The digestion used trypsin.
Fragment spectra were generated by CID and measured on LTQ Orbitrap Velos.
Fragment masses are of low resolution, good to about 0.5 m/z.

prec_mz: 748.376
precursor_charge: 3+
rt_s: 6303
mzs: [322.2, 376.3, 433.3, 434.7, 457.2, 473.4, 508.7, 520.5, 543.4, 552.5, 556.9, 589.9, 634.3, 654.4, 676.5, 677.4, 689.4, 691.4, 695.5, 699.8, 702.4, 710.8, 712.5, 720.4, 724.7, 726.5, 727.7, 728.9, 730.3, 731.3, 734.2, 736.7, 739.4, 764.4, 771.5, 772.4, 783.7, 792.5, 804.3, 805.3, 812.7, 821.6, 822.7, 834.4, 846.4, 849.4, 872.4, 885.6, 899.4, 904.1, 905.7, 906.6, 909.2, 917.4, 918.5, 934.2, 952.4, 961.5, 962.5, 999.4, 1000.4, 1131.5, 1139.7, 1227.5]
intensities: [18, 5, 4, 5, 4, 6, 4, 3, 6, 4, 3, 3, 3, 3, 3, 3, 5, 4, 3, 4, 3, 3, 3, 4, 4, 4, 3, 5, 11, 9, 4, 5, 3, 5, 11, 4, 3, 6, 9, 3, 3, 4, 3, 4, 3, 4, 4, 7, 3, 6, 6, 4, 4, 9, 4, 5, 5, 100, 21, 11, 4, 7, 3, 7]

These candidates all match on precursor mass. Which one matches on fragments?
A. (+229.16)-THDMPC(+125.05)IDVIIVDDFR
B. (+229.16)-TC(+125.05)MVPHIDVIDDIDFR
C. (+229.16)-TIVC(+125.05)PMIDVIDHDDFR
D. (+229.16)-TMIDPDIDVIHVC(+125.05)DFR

C, namely (+229.16)-TIVC(+125.05)PMIDVIDHDDFR.

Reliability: 99%
Ion assignments: [(961.5, "b14^2+"), (322.2, "y2"), (999.4, "b6 or y8-NH3"), (771.5, "b4"), (804.3, "y6"), (917.4, "y7"), (1131.5, "y9"), (904.1, "b13^2+"), (543.4, "b3"), (689.4, "y5"), (720.4, "b10^2+"), (772.4, "b4 M+1"), (918.5, "y7 M+1"), (508.7, "y8^2+"), (846.4, "b12^2+"), (805.3, "y6 M+1"), (899.4, "y7-H2O")]